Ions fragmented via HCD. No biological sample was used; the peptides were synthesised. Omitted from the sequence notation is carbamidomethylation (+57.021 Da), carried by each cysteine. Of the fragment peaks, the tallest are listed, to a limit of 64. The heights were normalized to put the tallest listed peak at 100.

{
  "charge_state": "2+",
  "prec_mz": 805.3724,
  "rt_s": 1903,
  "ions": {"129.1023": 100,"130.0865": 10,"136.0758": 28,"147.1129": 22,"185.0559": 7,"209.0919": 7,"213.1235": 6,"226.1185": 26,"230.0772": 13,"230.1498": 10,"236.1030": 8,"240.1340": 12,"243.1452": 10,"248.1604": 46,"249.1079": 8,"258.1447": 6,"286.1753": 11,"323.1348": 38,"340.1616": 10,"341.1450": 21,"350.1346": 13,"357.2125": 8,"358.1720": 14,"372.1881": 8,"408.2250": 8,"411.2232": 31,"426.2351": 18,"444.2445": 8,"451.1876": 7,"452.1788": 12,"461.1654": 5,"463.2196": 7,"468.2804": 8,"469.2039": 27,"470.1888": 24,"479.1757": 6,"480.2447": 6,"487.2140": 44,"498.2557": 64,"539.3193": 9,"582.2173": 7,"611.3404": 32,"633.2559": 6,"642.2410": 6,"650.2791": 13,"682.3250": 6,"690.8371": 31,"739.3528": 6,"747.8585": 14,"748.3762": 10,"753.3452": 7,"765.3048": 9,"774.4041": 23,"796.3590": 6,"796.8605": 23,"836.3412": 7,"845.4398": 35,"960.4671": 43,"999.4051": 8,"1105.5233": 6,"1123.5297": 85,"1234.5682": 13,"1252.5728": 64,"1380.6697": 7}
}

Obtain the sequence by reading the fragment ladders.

The precursor ion at m/z 805.3724 carries charge 2+, so its neutral mass is 1608.730 Da.

y series from the C-terminal end, starting value H2O + H+ (19.018):
y1 147.1129: +128.0951 = K
y2 248.1604: +101.0475 = T
y3 411.2232: +163.0628 = Y
y4 498.2557: +87.0325 = S
y5 611.3404: +113.0847 = L/I
y6 774.4041: +163.0637 = Y
y7 845.4398: +71.0357 = A
y8 960.4671: +115.0273 = D
y9 1123.5297: +163.0626 = Y
y10 1252.5728: +129.0431 = E
y11 1380.6697: +128.0969 = K
Gap between the last y ion and the whole peptide (MH+): 229.07 = maybe D + N; order not shown

b series, N-terminal end first, starting from the mass of a proton (1.007):
b2 230.0772: +229.0699 = maybe D + N; order not shown
b3 358.1720: +128.0948 = K
b4 487.2140: +129.0420 = E
b5 650.2791: +163.0651 = Y
b6 765.3048: +115.0257 = D
b7 836.3412: +71.0364 = A
b8 999.4051: +163.0639 = Y

Combined: [229.0699]KEYDAYLSYTK. These steps give only the mass of each gap. L is written for L/I.

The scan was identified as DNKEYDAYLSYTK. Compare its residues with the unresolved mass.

DN weighs 229.070, for the gap of 229.0699.
Calculated mass 1608.731 Da; observed 1608.730 Da.

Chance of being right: 99%
Fragment assignments:
- 147.1129: y1
- 248.1604: y2
- 411.2232: y3
- 498.2557: y4
- 611.3404: y5
- 774.4041: y6
- 845.4398: y7
- 960.4671: y8
- 1123.5297: y9
- 1252.5728: y10
- 1380.6697: y11
- 690.8371: y11++
- 747.8585: y12++
- 230.0772: b2
- 358.1720: b3
- 487.2140: b4
- 650.2791: b5
- 765.3048: b6
- 836.3412: b7
- 999.4051: b8
- 129.1023: y1-H2O
- 130.0865: y1-NH3
- 230.1498: y2-H2O
- 480.2447: y4-H2O
- 1105.5233: y9-H2O
- 1234.5682: y10-H2O
- 682.3250: y11-NH3++
- 739.3528: y12-NH3++
- 340.1616: b3-H2O
- 341.1450: b3-NH3
- 469.2039: b4-H2O
- 470.1888: b4-NH3
- 633.2559: b5-NH3
- 796.8605: p-NH3++
- 240.1340: int KE-H2O
- 243.1452: int NK
- 258.1447: int KE
- 350.1346: int YDA
- 372.1881: int NKE
- 463.2196: int DAYL
- 479.1757: int EYDA
- 136.0758: immonium Y